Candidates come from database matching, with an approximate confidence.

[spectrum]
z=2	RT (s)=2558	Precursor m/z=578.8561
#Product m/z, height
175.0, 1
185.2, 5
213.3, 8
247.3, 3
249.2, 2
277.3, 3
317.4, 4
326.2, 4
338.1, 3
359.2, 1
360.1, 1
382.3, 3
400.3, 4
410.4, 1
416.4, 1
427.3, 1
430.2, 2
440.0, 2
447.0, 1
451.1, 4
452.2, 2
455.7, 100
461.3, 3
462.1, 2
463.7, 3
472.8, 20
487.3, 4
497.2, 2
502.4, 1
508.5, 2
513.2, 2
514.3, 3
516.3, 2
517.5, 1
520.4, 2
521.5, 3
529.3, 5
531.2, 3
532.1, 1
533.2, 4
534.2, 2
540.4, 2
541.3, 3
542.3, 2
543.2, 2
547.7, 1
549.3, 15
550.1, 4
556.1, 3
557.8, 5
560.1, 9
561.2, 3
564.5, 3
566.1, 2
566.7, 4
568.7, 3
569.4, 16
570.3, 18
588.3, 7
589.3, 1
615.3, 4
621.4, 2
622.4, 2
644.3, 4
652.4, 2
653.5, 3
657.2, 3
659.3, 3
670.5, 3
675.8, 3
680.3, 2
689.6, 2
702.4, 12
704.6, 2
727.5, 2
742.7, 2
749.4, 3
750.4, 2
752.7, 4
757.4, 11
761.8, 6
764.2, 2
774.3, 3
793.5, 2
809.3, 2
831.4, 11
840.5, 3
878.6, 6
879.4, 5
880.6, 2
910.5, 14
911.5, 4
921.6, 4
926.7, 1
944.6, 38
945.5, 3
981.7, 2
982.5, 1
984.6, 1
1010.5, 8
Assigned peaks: 317.4 = y3, 430.2 = y4, 487.3 = y5, 615.3 = y6, 702.4 = y7, 831.4 = y8, 944.6 = y9, 472.8 = y9²⁺, 213.3 = b2, 326.2 = b3, 840.5 = b8, 1010.5 = b10, 652.4 = b6-H2O, 185.2 = a2, 945.5 = y9 iso1
Match: VILESQGLAVK (confidence 0.90)
Modified residues: none
Elemental formula: C52H93N13O16
Precursor mass error: +9.8 ppm
Share of listed intensity explained: 25%
Bond coverage: 8 of 10
Protein match: Fimbrial protein (BAE30_09295, A0A1E7YUJ3)
Location: 172-182
Species: Acidithiobacillus caldus
Observed mass: 1155.698 Da

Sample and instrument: Species: Acidithiobacillus caldus. Sample conditions: strain: DSM 8584; genome: GCF_000175575.2; setting: axenic continuous culture, 38 °C; medium: Mackintosh basal salt medium with 5 mM potassium tetrathionate, pH 2.0. Digestion was done with trypsin. For these measurements the instrument was LTQ Orbitrap Elite and fragmentation was done by CID. MS2 resolution: low (0.5 m/z tolerance).